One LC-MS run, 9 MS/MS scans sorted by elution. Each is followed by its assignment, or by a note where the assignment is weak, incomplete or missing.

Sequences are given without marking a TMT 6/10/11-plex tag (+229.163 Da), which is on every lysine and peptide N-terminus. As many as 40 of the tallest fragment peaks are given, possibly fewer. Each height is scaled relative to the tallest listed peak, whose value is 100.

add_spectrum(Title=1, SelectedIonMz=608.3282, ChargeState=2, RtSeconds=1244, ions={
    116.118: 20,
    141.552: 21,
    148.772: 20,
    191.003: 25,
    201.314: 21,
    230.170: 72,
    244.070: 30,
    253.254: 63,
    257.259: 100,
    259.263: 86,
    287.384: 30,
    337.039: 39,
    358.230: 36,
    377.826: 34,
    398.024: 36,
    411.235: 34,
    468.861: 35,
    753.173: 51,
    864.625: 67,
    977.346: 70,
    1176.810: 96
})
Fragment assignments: none
Best hit: no confident match

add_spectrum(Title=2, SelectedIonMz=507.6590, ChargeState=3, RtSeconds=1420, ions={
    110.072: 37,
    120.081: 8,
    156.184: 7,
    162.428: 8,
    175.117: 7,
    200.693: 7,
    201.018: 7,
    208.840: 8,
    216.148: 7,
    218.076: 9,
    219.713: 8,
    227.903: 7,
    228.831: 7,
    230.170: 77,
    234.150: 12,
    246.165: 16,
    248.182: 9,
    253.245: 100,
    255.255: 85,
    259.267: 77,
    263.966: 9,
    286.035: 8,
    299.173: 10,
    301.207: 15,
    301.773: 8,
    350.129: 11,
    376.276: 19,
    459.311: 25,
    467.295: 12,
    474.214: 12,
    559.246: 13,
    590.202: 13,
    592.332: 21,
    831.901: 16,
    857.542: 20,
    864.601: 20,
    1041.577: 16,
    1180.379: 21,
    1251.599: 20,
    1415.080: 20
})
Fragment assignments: none
Best hit: unknown

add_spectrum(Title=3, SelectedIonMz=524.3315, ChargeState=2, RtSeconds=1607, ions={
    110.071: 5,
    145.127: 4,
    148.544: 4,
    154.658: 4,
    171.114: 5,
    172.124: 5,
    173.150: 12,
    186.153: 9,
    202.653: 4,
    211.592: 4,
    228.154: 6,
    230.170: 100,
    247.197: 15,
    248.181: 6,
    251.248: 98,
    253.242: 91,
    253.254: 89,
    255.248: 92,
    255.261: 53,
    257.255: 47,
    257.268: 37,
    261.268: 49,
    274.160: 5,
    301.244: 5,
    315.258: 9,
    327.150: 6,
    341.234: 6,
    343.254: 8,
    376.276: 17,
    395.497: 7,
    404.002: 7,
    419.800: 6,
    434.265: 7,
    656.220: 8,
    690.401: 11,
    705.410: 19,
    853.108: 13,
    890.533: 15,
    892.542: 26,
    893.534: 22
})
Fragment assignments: none
Best hit: unknown

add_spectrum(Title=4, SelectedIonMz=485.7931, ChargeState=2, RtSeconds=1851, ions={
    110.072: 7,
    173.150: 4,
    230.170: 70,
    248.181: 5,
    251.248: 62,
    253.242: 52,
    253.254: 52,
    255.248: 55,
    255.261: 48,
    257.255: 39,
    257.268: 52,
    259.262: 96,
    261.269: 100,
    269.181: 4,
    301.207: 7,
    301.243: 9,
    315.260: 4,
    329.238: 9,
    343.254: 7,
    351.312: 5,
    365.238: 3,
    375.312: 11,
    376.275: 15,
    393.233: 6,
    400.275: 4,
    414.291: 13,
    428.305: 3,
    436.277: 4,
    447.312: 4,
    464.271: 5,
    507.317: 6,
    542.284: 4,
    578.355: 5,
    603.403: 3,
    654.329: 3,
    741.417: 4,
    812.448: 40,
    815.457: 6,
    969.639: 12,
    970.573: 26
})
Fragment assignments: none
Best hit: no peptide assigned

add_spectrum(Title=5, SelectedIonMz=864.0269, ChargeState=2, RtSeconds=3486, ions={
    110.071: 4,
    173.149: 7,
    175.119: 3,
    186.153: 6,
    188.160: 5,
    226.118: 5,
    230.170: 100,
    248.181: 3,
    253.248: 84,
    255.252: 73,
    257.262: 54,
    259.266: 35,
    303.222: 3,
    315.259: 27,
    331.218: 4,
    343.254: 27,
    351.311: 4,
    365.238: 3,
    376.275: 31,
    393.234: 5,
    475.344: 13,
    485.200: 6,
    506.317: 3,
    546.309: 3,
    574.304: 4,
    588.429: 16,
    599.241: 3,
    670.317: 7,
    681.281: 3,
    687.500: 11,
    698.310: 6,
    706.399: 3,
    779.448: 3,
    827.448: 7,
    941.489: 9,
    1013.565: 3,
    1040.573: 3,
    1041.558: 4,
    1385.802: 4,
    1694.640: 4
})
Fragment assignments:
230.170: tag ion
315.259: a1
343.254: b1
376.275: y1
475.344: y2
485.200: internal-PQGSD
588.429: y3
599.241: internal-PQGSDN
687.500: y4
827.448: b6
941.489: b7
Best hit: LPQGSDNVVLVK
Certainty: 95%
Not ruled out: none close

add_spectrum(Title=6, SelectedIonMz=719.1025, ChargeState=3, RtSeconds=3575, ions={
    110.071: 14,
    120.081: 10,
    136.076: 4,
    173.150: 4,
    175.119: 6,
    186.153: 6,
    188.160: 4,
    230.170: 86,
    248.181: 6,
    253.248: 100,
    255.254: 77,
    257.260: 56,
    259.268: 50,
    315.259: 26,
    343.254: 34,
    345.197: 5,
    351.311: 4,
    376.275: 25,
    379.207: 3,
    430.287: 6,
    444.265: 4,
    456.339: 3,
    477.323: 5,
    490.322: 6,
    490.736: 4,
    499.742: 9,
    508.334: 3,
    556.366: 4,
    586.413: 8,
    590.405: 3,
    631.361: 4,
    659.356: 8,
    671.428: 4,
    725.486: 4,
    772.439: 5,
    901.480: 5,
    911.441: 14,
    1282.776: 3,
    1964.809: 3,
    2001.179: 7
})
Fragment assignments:
230.170: tag ion
315.259: a1
343.254: b1
376.275: y1
456.339: b2
586.413: y3
725.486: y4-17
772.439: b5
901.480: b6
Best hit: IINSDEVQSVVRPIK
Certainty: 90%
Not ruled out: none close

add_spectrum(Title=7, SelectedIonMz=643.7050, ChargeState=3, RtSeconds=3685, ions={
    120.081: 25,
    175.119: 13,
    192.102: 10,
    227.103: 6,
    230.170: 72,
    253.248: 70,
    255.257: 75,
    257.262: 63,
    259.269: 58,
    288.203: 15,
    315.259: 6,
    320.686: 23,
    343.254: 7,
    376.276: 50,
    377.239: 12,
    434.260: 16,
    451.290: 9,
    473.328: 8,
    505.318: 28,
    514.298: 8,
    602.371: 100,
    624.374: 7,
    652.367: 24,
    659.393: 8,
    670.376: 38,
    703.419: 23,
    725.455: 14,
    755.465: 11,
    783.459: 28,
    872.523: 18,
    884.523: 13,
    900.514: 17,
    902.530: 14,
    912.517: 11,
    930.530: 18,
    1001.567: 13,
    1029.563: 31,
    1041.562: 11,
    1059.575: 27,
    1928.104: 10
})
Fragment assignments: none
Best hit: unidentified

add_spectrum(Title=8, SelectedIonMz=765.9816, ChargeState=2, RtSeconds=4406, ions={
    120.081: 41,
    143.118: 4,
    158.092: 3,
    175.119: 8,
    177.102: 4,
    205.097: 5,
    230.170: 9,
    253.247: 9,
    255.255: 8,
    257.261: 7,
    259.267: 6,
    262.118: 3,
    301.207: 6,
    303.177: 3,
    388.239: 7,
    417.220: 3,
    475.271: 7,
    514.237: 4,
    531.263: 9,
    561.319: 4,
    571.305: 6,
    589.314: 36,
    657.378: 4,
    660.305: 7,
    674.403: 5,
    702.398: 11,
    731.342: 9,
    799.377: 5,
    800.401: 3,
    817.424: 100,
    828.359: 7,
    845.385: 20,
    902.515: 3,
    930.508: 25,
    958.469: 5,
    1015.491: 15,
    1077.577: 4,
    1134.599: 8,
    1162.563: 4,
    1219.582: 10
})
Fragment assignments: none
Best hit: no peptide assigned
Several fragments fit a peptide of similar m/z: ASSNLDLFGFGINAENNQR, 3+, precursor 766.06. Ions: y1 175.119, y2 303.177, b2 388.239, y3 417.220, b3 475.271, y4 531.263, b4 589.314, y5 660.305, b5 702.398, y6 731.342, b6 817.424, y7 845.385, b7 930.508, y8 958.469, y9 1015.491, b8 1077.577, b9 1134.599, y10 1162.563, y11 1219.582

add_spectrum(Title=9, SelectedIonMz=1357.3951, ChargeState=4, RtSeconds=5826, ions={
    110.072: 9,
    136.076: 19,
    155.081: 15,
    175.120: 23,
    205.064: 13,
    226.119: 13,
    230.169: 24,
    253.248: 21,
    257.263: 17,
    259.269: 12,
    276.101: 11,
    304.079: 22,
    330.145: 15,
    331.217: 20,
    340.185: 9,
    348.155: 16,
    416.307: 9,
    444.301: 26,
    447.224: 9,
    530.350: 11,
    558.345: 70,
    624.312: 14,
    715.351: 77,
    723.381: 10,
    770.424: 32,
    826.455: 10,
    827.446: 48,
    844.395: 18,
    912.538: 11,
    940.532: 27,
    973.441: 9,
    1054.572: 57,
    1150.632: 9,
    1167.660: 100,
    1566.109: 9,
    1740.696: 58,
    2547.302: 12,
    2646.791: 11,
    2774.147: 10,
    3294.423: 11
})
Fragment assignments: none
Best hit: unidentified

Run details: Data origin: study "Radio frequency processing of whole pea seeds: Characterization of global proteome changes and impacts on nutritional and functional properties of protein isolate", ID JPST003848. The sample was obtained from Lathyrus oleraceus subsp. oleraceus. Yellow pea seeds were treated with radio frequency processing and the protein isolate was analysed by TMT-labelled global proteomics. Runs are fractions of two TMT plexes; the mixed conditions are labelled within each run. Recorded for this sample: material: seed protein isolate. The digesting enzyme was trypsin. The peptides were measured on Q Exactive.